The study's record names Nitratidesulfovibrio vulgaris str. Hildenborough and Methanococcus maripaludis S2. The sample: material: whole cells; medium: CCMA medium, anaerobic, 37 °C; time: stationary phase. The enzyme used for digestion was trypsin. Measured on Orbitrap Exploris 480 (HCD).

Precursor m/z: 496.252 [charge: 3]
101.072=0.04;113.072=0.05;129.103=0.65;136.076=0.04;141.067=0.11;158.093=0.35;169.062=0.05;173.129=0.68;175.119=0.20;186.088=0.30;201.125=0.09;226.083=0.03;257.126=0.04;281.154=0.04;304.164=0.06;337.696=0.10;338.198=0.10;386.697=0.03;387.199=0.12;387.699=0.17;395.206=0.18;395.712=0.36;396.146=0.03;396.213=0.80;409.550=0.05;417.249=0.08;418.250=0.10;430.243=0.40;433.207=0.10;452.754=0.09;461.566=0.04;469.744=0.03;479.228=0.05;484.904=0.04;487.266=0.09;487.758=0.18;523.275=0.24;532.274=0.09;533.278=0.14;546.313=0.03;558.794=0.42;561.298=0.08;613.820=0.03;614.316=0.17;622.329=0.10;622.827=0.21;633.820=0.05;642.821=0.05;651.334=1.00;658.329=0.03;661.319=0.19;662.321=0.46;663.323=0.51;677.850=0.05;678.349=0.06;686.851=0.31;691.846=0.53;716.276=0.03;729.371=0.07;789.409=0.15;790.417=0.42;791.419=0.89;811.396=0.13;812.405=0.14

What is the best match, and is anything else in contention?
NAGQAADIAENTRR - 99%

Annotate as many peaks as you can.
101.072 [immonium Q], 158.093 [a2], 169.062 [b2-NH3], 175.119 [y1], 186.088 [b2], 226.083 [b3-NH3], 257.126 [internal AGQ], 430.243 [y7++], 487.758 [y8++], 523.275 [y9++], 546.313 [y4], 558.794 [y10++], 613.820 [y11-H2O++], 614.316 [y11-NH3++], 622.827 [y11++], 642.821 [y12-NH3++], 651.334 [y12++], 658.329 [y5-NH3], 677.850 [y13-H2O++], 678.349 [y13-H2O++ isotope], 686.851 [y13++], 729.371 [y6-NH3]
Likely interfering peptide: SIKEDIER, charge 2, m/z 495.27; its peaks: 201.125 [b2], 304.164 [y2], 417.249 [y3], 532.274 [y4], 661.319 [y5], 789.409 [y6]